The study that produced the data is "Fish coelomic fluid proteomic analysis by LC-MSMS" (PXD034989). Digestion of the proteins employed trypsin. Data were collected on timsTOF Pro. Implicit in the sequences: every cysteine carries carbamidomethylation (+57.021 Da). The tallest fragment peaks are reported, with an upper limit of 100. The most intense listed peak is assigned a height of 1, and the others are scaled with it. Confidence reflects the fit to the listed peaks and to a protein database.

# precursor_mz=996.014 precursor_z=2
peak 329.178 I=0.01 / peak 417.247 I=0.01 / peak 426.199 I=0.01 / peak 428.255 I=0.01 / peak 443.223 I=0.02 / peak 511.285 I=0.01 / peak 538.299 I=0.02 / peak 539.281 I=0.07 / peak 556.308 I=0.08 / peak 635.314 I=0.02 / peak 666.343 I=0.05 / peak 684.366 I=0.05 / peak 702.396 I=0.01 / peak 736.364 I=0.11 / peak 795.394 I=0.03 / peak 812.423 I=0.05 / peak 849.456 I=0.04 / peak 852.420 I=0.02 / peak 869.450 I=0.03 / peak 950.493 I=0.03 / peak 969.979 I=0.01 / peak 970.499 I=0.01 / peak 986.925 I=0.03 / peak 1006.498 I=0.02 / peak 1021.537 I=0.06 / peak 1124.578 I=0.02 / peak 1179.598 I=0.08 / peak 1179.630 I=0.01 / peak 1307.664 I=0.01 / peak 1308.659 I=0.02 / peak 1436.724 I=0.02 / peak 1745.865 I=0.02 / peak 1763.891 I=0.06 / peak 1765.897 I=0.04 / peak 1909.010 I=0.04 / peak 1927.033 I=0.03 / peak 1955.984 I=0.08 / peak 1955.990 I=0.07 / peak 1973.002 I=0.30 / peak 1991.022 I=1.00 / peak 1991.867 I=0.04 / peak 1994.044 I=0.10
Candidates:
1) QVTNLQQGTATLTM[Oxidation]AEIR (99%)
Modified residues: oxidation on M14 | Intensity explained: 69% | Backbone bonds with an ion: 13 of 17 | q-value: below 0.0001 | Measured neutral mass: 1990.013 Da
Peak assignments:
- y3 +EIR, 417.247
- y5 +M[Oxidation]A, 635.314
- y6 +T, 736.364
- y7 +L, 849.456
- y8 +T, 950.493
- y9 +A, 1021.537
- y11 +GT, 1179.598
- y12 +Q, 1307.664
- y16, 1763.891
- b3 +QVT, 329.178
- b4 +N, 443.223
- b5 +L, 556.308
- b6 +Q, 684.366
- b7 +Q, 812.423
- b8 +G, 869.450
- b9 +T, 970.499
- y16-H2O, 1745.865
- b4-NH3, 426.199
- b5-H2O, 538.299
- b5-NH3, 539.281
- b7-NH3, 795.394
- b8-NH3, 852.420
- b11-H2O, 1124.578
- p, 1991.022
- y12 13C, 1308.659